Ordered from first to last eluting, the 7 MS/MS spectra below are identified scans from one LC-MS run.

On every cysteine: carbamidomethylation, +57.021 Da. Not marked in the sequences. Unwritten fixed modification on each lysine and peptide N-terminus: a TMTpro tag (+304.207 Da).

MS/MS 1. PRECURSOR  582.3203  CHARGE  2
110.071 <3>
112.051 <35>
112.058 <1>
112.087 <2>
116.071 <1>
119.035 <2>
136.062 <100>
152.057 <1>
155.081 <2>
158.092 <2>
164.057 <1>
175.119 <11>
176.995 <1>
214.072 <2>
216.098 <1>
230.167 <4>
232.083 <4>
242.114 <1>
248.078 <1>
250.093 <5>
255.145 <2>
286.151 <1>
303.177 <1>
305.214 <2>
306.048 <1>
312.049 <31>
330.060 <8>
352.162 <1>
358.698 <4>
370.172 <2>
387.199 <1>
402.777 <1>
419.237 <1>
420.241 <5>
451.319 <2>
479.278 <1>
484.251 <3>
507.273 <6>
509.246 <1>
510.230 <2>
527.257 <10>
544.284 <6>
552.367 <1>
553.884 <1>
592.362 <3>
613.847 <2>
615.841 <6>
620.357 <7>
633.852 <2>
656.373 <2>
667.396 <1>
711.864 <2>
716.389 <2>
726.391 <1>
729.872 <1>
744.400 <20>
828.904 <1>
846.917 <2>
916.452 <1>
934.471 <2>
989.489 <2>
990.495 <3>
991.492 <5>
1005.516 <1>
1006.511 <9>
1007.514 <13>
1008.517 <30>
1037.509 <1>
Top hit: DSLPGSQR - 95%
Modifications: only the fixed ones
Theoretical neutral mass: 1162.6267 Da
Precursor error: -0.6 ppm
Labelled peaks: 175.119 = y1, 303.177 = y2, 544.284 = y5, 744.400 = y7, 420.241 = b1, 507.273 = b2, 620.357 = b3, 158.092 = y1-17, 286.151 = y2-17, 527.257 = y5-17, 726.391 = y7-18, 479.278 = a2, 592.362 = a3, 112.087 = R-17 immonium, 305.214 = whole tag

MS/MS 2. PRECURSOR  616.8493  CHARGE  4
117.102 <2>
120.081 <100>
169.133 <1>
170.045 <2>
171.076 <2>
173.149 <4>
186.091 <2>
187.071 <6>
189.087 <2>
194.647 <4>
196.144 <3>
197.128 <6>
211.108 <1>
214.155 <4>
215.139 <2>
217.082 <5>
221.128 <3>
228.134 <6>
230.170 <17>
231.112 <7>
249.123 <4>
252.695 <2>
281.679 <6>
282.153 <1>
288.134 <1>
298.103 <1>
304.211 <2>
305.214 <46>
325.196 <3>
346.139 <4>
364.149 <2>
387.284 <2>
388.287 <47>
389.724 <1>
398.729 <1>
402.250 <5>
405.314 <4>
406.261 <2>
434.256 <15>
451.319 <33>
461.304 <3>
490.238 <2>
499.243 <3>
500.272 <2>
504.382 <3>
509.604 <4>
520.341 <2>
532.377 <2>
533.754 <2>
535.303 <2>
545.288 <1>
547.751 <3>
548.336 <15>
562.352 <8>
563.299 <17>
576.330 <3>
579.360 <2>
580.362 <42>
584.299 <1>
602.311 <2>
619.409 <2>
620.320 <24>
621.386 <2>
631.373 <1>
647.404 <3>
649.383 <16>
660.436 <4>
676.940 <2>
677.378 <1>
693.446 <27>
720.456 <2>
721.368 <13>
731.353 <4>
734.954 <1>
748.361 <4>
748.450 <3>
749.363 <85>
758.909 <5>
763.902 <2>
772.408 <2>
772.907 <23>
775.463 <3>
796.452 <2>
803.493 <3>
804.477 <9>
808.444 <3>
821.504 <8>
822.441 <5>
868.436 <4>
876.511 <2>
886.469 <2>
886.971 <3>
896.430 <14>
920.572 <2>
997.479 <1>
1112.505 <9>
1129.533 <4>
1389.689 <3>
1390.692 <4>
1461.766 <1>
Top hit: EEGEFTDKVQIEK - 99%
Modifications: only the fixed ones
Theoretical neutral mass: 2463.3679 Da
Precursor error: +0.1 ppm
Labelled peaks: 451.319 = y1, 580.362 = y2, 693.446 = y3, 821.504 = y4, 920.572 = y5, 676.940 = y6^2+, 434.256 = b1, 563.299 = b2, 620.320 = b3, 749.363 = b4, 896.430 = b5, 997.479 = b6, 1112.505 = b7, 772.907 = b8^2+, 822.441 = b9^2+, 886.469 = b10^2+, 562.352 = y2-18, 281.679 = y2-18^2+, 803.493 = y4-18, 804.477 = y4-17, 402.250 = y4-18^2+, 545.288 = b2-18, 602.311 = b3-18, 731.353 = b4-18, 763.902 = b8-18^2+, 406.261 = a1, 535.303 = a2, 721.368 = a4, 868.436 = a5, 187.071 = internal EG, 189.087 = internal TD-28, 217.082 = internal TD, 221.128 = internal FT-28, 228.134 = internal VQ, 231.112 = internal FT-18, 249.123 = internal FT, 346.139 = internal FTD-18, 364.149 = internal FTD, 504.382 = internal KV-28, 520.341 = internal DK-28, 532.377 = internal KV, 548.336 = internal DK, 631.373 = internal TDK-18, 647.404 = internal DKV, 649.383 = internal TDK, 660.436 = internal KVQ, 748.450 = internal TDKV, 775.463 = internal DKVQ, 796.452 = internal FTDK, 120.081 = F immonium, 305.214 = whole tag, 886.971 = b10^2+ iso1

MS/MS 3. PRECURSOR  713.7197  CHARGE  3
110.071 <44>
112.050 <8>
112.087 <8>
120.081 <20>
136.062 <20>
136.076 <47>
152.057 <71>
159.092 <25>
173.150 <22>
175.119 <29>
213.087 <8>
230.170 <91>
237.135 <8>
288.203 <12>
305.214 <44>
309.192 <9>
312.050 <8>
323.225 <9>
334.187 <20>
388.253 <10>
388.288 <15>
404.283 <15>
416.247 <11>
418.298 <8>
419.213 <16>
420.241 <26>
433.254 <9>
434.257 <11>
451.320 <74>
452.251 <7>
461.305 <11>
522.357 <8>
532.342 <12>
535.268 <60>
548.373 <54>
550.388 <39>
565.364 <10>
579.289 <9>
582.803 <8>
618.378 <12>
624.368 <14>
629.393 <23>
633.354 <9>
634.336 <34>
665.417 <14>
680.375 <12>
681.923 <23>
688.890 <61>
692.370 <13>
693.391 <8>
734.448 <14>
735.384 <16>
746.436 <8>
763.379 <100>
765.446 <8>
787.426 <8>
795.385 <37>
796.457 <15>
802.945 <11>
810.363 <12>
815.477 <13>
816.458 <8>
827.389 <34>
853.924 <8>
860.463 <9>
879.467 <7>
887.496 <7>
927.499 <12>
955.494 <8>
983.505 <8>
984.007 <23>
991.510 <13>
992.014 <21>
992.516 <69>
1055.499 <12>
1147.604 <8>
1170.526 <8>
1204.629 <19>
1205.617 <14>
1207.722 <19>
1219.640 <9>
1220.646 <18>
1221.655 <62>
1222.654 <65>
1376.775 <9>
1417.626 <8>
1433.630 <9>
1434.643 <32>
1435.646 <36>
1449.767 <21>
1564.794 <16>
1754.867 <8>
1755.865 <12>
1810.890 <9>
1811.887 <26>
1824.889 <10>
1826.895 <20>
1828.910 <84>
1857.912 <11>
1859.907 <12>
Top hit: DDVEPPRVMMDVK - 99%
Modifications: only the fixed ones
Theoretical neutral mass: 2138.1361 Da
Precursor error: +0.6 ppm
Labelled peaks: 451.320 = y1, 550.388 = y2, 665.417 = y3, 796.457 = y4, 927.499 = y5, 1376.775 = y9, 688.890 = y9^2+, 802.945 = y11^2+, 860.463 = y12^2+, 420.241 = b1, 535.268 = b2, 634.336 = b3, 763.379 = b4, 795.385 = b11^2+, 680.375 = y9-17^2+, 735.384 = a4, 112.087 = R-17 immonium, 305.214 = whole tag

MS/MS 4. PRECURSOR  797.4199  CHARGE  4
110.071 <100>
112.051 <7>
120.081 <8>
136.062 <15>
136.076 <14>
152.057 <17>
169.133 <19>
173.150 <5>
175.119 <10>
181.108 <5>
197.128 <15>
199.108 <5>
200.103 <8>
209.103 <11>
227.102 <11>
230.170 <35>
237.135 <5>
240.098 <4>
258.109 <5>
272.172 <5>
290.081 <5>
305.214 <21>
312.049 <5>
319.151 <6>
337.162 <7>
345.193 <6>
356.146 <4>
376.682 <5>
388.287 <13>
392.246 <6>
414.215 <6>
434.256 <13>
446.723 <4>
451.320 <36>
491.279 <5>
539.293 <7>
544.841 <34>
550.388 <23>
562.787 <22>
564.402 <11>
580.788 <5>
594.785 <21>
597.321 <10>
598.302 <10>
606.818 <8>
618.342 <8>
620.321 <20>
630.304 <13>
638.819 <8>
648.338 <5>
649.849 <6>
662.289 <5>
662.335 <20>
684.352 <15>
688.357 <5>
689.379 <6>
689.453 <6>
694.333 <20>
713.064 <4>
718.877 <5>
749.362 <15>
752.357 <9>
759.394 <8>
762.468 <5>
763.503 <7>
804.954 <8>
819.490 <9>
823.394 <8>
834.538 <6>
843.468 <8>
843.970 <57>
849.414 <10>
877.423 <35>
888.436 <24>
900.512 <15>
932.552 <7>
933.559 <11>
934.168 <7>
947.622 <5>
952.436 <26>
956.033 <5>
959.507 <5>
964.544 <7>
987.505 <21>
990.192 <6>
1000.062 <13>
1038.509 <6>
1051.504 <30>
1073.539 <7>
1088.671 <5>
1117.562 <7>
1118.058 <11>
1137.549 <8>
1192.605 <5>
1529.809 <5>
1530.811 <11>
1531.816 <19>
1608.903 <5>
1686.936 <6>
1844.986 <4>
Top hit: M[Oxidation]EGGGAEVHAQLPSLEGDLRGPDVK - 99%
Modifications: oxidation on M1
Theoretical neutral mass: 3185.6636 Da
Precursor error: -4.1 ppm
Labelled peaks: 451.320 = y1, 550.388 = y2, 762.468 = y4, 819.490 = y5, 1088.671 = y7, 544.841 = y7^2+, 1686.936 = y13, 843.970 = y13^2+, 900.512 = y14^2+, 964.544 = y15^2+, 1000.062 = y16^2+, 752.357 = b5, 823.394 = b6, 952.436 = b7, 1051.504 = b8, 594.785 = b9^2+, 630.304 = b10^2+, 694.333 = b11^2+, 956.033 = y15-17^2+, 688.357 = b5-64, 759.394 = b6-64, 888.436 = b7-64, 987.505 = b8-64, 240.098 = internal GAE-18, 258.109 = internal GAE, 337.162 = internal HAQ, 110.071 = H immonium, 305.214 = whole tag

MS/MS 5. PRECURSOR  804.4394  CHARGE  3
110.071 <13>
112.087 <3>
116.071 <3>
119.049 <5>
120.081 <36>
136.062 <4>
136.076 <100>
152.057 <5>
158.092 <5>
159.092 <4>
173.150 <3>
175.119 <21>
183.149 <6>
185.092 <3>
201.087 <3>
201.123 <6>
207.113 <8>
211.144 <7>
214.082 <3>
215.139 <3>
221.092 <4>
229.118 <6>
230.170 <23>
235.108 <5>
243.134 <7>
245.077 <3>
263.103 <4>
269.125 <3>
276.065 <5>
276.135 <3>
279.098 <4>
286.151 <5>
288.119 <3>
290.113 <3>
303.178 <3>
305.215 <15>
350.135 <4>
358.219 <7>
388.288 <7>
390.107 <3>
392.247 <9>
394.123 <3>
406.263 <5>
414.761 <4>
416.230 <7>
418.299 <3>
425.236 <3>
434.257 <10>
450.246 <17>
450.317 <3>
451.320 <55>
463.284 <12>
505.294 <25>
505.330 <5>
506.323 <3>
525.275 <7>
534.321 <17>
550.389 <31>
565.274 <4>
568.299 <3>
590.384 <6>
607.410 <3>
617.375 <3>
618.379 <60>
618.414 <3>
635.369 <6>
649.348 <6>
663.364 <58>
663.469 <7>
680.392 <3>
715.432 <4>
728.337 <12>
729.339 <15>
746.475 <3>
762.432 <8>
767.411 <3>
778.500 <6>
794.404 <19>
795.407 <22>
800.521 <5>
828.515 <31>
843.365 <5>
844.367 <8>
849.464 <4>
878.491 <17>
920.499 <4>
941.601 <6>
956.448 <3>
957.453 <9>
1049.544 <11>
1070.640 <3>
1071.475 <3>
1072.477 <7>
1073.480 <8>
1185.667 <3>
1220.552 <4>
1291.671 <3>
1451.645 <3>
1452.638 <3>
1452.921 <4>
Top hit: EALPLIEDSSNCDIVK - 99%
Modifications: only the fixed ones
Theoretical neutral mass: 2410.2911 Da
Precursor error: +2.2 ppm
Labelled peaks: 451.320 = y1, 550.389 = y2, 663.469 = y3, 778.500 = y4, 434.257 = b1, 505.294 = b2, 618.379 = b3, 715.432 = b4, 828.515 = b5, 941.601 = b6, 1070.640 = b7, 1185.667 = b8, 406.263 = a1, 590.384 = a3, 800.521 = a5, 390.107 = internal NCD, 568.299 = internal PLIED, 305.215 = whole tag

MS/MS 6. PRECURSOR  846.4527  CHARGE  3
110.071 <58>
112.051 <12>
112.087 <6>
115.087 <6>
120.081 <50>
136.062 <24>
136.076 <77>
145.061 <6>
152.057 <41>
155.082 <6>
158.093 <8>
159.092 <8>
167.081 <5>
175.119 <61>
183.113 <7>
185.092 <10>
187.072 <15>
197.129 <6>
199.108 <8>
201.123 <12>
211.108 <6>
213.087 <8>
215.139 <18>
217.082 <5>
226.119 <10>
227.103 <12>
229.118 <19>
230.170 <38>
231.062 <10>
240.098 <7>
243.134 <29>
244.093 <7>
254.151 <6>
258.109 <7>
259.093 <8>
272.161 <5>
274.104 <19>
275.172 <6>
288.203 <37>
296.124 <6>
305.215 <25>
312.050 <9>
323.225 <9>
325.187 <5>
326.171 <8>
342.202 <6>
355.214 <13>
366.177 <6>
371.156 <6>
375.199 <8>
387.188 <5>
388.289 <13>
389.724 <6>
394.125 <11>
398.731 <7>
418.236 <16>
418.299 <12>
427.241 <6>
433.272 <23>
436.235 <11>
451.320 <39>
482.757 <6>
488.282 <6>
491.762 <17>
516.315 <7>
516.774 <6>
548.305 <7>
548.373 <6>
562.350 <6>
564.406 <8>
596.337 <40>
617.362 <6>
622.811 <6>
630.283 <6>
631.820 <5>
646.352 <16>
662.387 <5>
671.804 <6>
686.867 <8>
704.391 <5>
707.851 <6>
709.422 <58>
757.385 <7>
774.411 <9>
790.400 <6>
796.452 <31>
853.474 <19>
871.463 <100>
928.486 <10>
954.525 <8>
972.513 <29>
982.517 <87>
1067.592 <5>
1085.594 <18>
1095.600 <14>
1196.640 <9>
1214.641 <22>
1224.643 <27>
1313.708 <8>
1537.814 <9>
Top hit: QYLSGELEVELTPQGTLAER - 99%
Modifications: only the fixed ones
Theoretical neutral mass: 2536.3345 Da
Precursor error: +0.7 ppm
Labelled peaks: 175.119 = y1, 375.199 = y3, 488.282 = y4, 646.352 = y6, 774.411 = y7, 871.463 = y8, 436.235 = y8^2+, 972.513 = y9, 1085.594 = y10, 1214.641 = y11, 1313.708 = y12, 433.272 = b1, 596.337 = b2, 709.422 = b3, 796.452 = b4, 853.474 = b5, 982.517 = b6, 1095.600 = b7, 1224.643 = b8, 158.093 = y1-17, 757.385 = y7-17, 1067.592 = y10-18, 1537.814 = y14-18, 954.525 = a6, 145.061 = internal SG, 183.113 = internal LS-18, 187.072 = internal GE, 197.129 = internal LT-18, 199.108 = internal TP, 201.123 = internal LS, 211.108 = internal EV-18, 215.139 = internal LT, 226.119 = internal PQ, 229.118 = internal EV, 243.134 = internal EL, 254.151 = internal GTL-18, 272.161 = internal GTL, 274.104 = internal SGE, 342.202 = internal LEV, 387.188 = internal LSGE, 112.087 = R-17 immonium, 136.076 = Y immonium, 305.215 = whole tag

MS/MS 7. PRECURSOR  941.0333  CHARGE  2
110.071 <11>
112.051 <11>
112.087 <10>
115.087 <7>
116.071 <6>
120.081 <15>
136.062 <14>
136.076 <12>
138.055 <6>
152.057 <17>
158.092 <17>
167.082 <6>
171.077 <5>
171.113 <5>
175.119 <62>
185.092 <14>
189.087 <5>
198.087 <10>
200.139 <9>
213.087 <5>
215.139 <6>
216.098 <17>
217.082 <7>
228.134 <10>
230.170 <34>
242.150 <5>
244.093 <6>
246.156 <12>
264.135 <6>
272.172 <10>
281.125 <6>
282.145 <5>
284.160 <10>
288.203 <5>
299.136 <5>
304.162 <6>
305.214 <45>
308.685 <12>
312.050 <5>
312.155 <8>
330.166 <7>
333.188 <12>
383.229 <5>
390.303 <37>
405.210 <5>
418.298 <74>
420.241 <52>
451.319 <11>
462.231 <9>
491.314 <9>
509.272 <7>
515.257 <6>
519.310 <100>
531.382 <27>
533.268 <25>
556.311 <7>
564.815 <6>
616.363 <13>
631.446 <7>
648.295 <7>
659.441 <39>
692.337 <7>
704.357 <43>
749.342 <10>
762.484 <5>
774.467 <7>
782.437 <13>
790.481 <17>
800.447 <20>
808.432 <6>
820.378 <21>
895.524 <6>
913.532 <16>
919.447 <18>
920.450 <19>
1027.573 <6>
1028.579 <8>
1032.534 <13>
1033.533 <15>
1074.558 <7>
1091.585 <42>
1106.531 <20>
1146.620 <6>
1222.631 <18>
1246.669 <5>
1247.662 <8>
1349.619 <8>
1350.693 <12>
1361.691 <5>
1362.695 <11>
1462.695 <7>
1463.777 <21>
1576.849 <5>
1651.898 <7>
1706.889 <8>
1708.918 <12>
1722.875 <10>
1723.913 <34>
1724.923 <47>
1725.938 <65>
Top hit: LLQMPSVVNYSGLR - 99%
Modifications: only the fixed ones
Theoretical neutral mass: 1880.0514 Da
Precursor error: +0.3 ppm
Labelled peaks: 175.119 = y1, 288.203 = y2, 808.432 = y7, 1091.585 = y10, 1222.631 = y11, 1350.693 = y12, 1463.777 = y13, 418.298 = b1, 531.382 = b2, 659.441 = b3, 790.481 = b4, 158.092 = y1-17, 692.337 = y6-17, 1074.558 = y10-17, 1576.849 = b12-17, 390.303 = a1, 631.446 = a3, 762.484 = a4, 284.160 = internal PSV, 383.229 = internal PSVV, 112.087 = R-17 immonium, 136.076 = Y immonium, 305.214 = whole tag
Probably mixed in: DVPPSINTTNIDTLLVATDQTER [z=3] - 304.162 = y2, 405.210 = y3, 519.310 = b2, 533.268 = y4, 616.363 = b3, 648.295 = y5, 749.342 = y6, 800.447 = b5, 820.378 = y7, 913.532 = b6, 919.447 = y8, 1027.573 = b7, 1032.534 = y9, 1246.669 = y11, 1361.691 = y12

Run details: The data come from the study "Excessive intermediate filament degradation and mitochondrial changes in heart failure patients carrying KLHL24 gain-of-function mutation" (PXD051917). Sampled organism(s): Homo sapiens. Peptides were produced with trypsin as the protease. Spectra were acquired by HCD fragmentation; the instrument was Orbitrap Exploris 480.